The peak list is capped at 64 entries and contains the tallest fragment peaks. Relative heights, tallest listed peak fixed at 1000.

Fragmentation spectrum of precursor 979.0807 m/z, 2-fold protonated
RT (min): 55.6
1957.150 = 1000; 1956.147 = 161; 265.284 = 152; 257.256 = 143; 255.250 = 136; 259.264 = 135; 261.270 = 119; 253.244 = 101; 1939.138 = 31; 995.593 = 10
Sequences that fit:
1) [TMTpro]-K[TMTpro]EEPSNNVK[TMTpro] - 60%
Measured neutral mass: 1956.147 Da
Assigned peaks: 995.59 is b(3); 1957.15 is parent

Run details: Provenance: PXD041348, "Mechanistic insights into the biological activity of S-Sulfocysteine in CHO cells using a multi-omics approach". Origin (species): Cricetulus griseus. The sample: run type: fraction series; strain: CHO-K1 GS; material: cells; extract: tryptic peptides, high pH reversed-phase fraction; fraction: fraction 3. Proteolytic enzyme: trypsin. Instrument used: timsTOF Pro.